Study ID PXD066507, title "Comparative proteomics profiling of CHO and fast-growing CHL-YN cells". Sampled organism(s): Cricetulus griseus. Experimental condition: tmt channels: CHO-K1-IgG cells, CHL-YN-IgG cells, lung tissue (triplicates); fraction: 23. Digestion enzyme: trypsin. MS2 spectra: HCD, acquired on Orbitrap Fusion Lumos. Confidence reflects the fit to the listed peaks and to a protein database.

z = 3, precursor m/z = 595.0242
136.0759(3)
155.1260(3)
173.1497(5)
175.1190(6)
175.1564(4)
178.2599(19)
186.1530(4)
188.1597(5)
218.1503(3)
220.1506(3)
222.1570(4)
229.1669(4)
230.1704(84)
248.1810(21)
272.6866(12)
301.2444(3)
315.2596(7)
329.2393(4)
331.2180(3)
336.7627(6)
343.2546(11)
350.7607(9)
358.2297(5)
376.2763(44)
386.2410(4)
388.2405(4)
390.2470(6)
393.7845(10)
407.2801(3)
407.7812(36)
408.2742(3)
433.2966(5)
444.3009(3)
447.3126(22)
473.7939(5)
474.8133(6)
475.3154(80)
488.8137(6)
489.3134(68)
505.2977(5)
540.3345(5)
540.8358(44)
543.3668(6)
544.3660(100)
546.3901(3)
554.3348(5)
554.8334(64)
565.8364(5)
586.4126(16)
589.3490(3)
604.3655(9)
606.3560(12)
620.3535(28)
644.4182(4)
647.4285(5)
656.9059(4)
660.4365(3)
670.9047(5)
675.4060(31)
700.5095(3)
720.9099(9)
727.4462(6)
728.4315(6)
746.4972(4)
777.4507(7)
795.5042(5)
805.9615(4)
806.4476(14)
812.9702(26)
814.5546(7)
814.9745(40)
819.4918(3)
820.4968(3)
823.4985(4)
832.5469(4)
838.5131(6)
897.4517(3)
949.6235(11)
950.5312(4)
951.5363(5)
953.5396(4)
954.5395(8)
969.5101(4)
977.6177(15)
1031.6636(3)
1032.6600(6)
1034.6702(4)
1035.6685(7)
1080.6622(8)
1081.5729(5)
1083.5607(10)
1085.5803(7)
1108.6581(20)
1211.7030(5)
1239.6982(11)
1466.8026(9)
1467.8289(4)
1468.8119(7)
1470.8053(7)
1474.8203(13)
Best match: (tmt)-LK(tmt)NYMMPAK(tmt)
Confidence in the match: confident, 99%
PTMs: a TMT 6/10/11-plex tag on the N-terminus, a TMT 6/10/11-plex tag on K2 and a TMT 6/10/11-plex tag on K9
Monoisotopic mass: 1782.0505 Da
Precursor error: +0.2 ppm
Bond coverage: 8 of 8
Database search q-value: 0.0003
Stretches of unproven order: none
Fragment matches: 136.0759 (immonium Y); 230.1704 (whole tag); 272.6866 (y3^2); 315.2596 (a1); 343.2546 (b1); 350.7607 (b2^2); 376.2763 (y1); 407.7812 (b3^2); 447.3126 (y2); 489.3134 (b4^2); 544.3660 (y3); 554.8334 (b5^2); 589.3490 (p-NH3^3); 620.3535 (b6^2); 675.4060 (y4); 700.5095 (b2); 720.9099 (y8^2); 806.4476 (y5); 814.5546 (b3); 949.6235 (a4); 969.5101 (y6); 977.6177 (b4); 1080.6622 (a5); 1083.5607 (y7); 1108.6581 (b5); 1211.7030 (a6); 1239.6982 (b6)